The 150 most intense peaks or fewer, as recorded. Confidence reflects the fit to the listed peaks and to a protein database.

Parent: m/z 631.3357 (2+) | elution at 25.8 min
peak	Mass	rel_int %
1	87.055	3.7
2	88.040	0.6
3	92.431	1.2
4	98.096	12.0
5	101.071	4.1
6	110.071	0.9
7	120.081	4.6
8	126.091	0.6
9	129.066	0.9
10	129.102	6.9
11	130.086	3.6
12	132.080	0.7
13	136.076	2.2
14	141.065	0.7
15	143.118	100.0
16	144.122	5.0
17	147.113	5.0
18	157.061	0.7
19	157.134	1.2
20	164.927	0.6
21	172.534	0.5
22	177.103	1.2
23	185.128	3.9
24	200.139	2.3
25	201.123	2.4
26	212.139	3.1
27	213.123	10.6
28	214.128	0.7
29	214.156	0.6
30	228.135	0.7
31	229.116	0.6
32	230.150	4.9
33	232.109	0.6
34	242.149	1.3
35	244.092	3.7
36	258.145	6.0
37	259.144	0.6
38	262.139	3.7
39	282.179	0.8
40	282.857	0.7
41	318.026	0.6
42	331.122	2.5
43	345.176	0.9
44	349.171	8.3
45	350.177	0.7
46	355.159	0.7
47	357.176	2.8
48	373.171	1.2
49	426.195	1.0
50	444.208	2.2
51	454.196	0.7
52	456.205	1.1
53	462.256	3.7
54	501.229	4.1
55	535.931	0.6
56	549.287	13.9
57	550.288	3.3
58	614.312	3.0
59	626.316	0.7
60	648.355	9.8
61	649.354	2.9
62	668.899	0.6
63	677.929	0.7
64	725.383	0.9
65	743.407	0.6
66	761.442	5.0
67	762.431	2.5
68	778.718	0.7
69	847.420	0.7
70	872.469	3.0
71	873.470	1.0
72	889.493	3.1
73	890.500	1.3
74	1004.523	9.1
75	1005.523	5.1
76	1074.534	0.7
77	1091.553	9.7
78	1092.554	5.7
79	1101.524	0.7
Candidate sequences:
1. [Carbamidomethyl]-LSDQLVSLSDK: 0.85
PTMs: carbamidomethylation on the N-terminus | Share of listed intensity explained: 79% | Measured neutral mass: 1260.657 Da
Interpreted peaks:
147.113  y1
262.139  y2
349.171  y3
462.256  y4
549.287  y5
648.355  y6
761.442  y7
889.493  y8
1004.523  y9
1091.553  y10
258.145  b2
373.171  b3
501.229  b4
614.312  b5
129.102  y1-H2O
130.086  y1-NH3
872.469  y8-NH3
1074.534  y10-NH3
355.159  b3-H2O
143.118  a1
230.150  a2
345.176  a3
201.123  int SL
214.156  int QL-CO
242.149  int QL
244.092  int DQ
331.122  int SDQ
357.176  int DQL
444.208  int SDQL
88.040  imm D
101.071  imm Q
144.122  a1 isotope
350.177  y3 isotope
550.288  y5 isotope
649.354  y6 isotope
873.470  y8-NH3 isotope
890.500  y8 isotope
1005.523  y9 isotope
1092.554  y10 isotope

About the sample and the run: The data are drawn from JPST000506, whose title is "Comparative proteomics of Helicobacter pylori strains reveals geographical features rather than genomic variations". Conditions of this sample: organism: Helicobacter pylori. Proteins were subjected to digestion with trypsin.